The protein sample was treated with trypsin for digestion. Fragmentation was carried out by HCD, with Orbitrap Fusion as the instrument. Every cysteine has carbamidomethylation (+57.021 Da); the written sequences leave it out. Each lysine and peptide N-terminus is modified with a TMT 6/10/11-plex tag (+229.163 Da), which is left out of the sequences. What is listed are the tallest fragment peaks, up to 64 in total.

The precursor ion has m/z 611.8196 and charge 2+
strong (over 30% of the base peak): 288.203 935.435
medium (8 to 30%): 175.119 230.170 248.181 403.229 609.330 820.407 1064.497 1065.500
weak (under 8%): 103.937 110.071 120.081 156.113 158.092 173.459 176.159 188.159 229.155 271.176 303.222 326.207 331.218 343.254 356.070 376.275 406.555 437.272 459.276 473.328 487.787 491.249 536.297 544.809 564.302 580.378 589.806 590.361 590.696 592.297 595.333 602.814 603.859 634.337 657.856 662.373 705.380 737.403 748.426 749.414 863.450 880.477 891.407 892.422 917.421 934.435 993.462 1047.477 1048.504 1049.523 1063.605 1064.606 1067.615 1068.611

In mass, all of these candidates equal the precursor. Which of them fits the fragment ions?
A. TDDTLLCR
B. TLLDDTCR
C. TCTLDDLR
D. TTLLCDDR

Answer: C
Matched b and y ions by option: 5 for A, 4 for B, 10 for C and 4 for D.

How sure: 0.99
Fragment ions: [(175.119, "y1"), (288.203, "y2"), (403.229, "y3"), (892.422, "y7"), (331.218, "b1"), (491.249, "b2"), (592.297, "b3"), (705.380, "b4"), (820.407, "b5"), (935.435, "b6"), (158.092, "y1-NH3"), (271.176, "y2-NH3"), (917.421, "b6-H2O"), (303.222, "a1"), (564.302, "a3"), (602.814, "p-H2O^2+"), (230.170, "intact tag")]